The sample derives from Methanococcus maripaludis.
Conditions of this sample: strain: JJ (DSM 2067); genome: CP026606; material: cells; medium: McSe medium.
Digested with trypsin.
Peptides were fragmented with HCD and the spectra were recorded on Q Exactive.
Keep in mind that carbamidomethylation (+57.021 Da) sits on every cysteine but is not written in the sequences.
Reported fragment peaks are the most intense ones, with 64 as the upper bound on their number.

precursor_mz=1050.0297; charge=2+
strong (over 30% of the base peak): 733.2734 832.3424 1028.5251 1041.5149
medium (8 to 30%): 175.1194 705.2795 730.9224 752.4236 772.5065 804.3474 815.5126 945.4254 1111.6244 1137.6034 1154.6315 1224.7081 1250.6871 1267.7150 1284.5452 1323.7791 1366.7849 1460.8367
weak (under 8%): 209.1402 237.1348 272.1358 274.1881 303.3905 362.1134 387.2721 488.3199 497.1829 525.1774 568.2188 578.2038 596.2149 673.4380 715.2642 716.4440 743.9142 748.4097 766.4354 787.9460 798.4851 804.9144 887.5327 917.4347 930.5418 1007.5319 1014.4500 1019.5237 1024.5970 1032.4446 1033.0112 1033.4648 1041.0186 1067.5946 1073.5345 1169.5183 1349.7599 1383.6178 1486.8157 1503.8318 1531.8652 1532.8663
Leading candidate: SGGCYAHVISHDVGK[+43.0058]TIVR - high
Formula: C89H143N29O28S | Precursor mass error: +3.4 ppm | Matched intensity: 60%
Peaks accounted for: {"y1": 175.12, "y2": 274.19, "y3": 387.27, "y4": 488.32, "y6": 716.44, "y7": 815.51, "y8": 930.54, "y9": 1067.59, "y10": 1154.63, "y11": 1267.72, "y12": 1366.78, "y13": 1503.83, "y13 2+": 752.42, "y14 2+": 787.95, "b4": 362.11, "b5": 525.18, "b6": 596.21, "b7": 733.27, "b8": 832.34, "b9": 945.43, "b11": 1169.52, "b12": 1284.55, "b13": 1383.62, "y7-NH3": 798.49, "y10-NH3": 1137.60, "y11-NH3": 1250.69, "y12-NH3": 1349.76, "y13-NH3": 1486.82, "y13-NH3 2+": 743.91, "b6-H2O": 578.20, "b7-H2O": 715.26, "b10-H2O": 1014.45, "a5": 497.18, "a6": 568.22, "a7": 705.28, "a8": 804.35, "a9": 917.43, "precursor-H2O 2+": 1041.02, "precursor-NH3 2+": 1041.51, "HV-CO internal": 209.14, "HV internal": 237.13}